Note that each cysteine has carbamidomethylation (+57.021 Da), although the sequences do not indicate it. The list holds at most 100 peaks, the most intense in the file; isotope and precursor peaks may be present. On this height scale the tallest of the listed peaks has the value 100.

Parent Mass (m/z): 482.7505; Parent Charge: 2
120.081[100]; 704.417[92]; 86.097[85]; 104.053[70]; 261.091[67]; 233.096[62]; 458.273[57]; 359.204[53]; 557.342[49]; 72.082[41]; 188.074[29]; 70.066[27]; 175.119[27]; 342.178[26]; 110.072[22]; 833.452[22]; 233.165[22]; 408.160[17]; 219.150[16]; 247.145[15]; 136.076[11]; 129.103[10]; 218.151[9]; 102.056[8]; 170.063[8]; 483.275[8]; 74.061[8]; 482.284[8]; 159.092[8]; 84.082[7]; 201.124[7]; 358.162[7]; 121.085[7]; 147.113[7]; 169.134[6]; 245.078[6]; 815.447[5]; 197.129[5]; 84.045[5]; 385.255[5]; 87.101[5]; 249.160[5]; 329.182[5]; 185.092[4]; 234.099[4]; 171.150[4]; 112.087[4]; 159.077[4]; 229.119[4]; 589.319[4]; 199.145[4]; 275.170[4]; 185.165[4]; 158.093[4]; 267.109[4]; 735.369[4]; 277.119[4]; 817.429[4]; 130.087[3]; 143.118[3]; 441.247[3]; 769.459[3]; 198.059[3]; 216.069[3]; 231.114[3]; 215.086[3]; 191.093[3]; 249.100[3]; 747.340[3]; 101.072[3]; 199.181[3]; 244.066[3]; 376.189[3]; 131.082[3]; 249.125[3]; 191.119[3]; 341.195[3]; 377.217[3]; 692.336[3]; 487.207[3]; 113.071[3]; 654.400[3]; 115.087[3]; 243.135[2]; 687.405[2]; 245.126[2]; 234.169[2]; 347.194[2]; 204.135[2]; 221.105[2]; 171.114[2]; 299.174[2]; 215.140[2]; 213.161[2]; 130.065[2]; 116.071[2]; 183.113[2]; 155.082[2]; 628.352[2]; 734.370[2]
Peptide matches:
#1 MEFVVPSR - 99%
PTMs: none; Formula: C43H69N11O12S; Monoisotopic mass: 963.4848 Da; Mass error: +1.7 ppm; Share of listed intensity explained: 67%; Cleavages seen: 6 of 7; Taxon: Streptomyces rimosus; Residues whose order the peaks leave open: P6-S7
Peaks accounted for:
y1: 175.12
y3: 359.20
y4: 458.27
y5: 557.34
y6: 704.42
y7: 833.45
b2: 261.09
b3: 408.16
y1-NH3: 158.09
y2-NH3: 245.13
y3-H2O: 341.20
y3-NH3: 342.18
y4-NH3: 441.25
y7-H2O: 815.45
a2: 233.10
int. VP-CO: 169.13
int. VV-CO: 171.15
int. PS: 185.09
int. VP: 197.13
int. VV: 199.15
int. FV-CO: 219.15
int. FV: 247.15
int. EF-CO: 249.13
int. EF: 277.12
int. EFV: 376.19
immonium P: 70.07
immonium V: 72.08
immonium E-H2O: 84.05
immonium E: 102.06
immonium M: 104.05
immonium R-NH3: 112.09
immonium F: 120.08
immonium F+i: 121.09
a2+i: 234.10

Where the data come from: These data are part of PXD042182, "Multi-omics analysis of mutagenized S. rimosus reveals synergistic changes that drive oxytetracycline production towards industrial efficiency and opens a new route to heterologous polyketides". This one is from Streptomyces rimosus subsp. rimosus. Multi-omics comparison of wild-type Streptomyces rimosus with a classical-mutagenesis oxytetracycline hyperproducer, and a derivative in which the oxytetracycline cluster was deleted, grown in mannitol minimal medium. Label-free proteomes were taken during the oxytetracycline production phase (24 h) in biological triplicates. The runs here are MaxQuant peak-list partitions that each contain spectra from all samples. The proteins were cleaved with trypsin. Data were collected on Q Exactive HF. The peak lists were processed by MaxQuant, which moves fragments of known charge to their 1+ m/z.